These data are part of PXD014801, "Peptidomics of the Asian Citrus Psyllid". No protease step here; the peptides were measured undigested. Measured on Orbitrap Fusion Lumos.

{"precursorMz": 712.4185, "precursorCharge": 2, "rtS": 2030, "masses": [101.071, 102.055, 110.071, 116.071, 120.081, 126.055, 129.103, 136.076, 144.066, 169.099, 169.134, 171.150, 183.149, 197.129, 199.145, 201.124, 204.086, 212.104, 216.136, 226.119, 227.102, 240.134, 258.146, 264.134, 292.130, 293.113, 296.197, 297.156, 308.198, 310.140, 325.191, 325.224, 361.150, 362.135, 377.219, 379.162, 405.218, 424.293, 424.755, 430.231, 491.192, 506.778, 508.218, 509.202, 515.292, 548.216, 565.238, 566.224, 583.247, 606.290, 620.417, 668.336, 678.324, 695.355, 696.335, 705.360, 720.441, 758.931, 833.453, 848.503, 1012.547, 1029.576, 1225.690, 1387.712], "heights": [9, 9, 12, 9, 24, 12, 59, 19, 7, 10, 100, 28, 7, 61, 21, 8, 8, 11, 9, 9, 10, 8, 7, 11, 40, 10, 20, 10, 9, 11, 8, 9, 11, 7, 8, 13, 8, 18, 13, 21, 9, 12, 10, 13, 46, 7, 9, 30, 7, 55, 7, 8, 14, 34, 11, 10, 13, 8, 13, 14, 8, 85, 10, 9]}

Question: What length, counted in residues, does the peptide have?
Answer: The peptide is 13 residues long.

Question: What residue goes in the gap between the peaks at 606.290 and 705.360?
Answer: The residue mass of valine (V) is 99.068, which matches the gap of 99.070.

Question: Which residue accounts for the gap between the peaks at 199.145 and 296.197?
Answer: Observed 97.052, residue mass 97.053, matched to proline (P).

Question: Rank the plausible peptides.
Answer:
  VVPVPVKVPAQQY: 99%

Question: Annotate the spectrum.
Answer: [(101.07, "immonium Q"), (136.08, "immonium Y"), (171.15, "a2"), (199.15, "b2"), (292.13, "y2-H2O"), (293.11, "y2-NH3"), (296.20, "b3"), (297.16, "PAQ internal"), (310.14, "y2"), (325.22, "PVK internal"), (424.29, "VPVK internal"), (506.78, "y9-NH3 2+"), (515.29, "y9 2+"), (606.29, "y5"), (620.42, "PVPVKV internal"), (705.36, "y6"), (833.45, "y7"), (1012.55, "y9-NH3"), (1029.58, "y9"), (1225.69, "y11")]

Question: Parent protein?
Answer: Cuticle protein 8-like (LOC103512186, A0A1S4EF94), residues 140 to 152.

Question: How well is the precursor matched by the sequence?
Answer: The theoretical m/z is 712.4190, which gives an error of -0.7 ppm.